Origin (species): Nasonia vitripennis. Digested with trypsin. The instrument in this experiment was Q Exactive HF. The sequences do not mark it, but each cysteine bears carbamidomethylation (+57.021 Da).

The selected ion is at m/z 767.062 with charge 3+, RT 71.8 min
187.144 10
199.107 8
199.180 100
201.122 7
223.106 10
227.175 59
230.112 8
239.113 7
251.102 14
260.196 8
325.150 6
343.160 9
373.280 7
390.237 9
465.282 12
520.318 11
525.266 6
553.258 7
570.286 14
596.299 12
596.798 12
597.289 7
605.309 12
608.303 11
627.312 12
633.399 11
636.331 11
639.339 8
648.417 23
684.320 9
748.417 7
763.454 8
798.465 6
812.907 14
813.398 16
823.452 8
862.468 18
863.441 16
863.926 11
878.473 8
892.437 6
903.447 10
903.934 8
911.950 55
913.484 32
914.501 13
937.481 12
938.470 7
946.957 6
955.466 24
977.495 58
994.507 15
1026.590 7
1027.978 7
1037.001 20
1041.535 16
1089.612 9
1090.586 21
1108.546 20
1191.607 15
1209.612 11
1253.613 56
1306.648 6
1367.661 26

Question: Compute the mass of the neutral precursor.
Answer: Neutral mass = 3 × (m/z − 1.00728) = 2298.164 Da.

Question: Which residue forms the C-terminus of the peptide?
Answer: K = lysine.

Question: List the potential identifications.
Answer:
#1 LIYSPTGSINPDYDDVRVFK (0.99)

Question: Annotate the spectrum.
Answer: int. PT 199.107, a2 199.180, int. SI 201.122, int. YS-CO 223.106, b2 227.175, int. YS 251.102, int. SPTG 343.160, b3 390.237, int. PTGSIN 570.286, y10²⁺ 627.312, y5 648.417, y6 763.454, y14²⁺ 812.907, y7 878.473, y16-NH3²⁺ 903.447, y16²⁺ 911.950, b9-H2O 914.501, y17-NH3²⁺ 946.957, y17²⁺ 955.466, y18²⁺ 1037.001, y8 1041.535, y10 1253.613, y11 1367.661
Looks chimeric with: IITHPNFNGNTLDNDIM(+15.99)LIK, 3+, precursor 767.06. Ions: y2 260.196, y3 373.280, b4 465.282, y4 520.318, y5 633.399, y7 862.468, y8 977.495, b9 994.507, y9 1090.586, b10 1108.546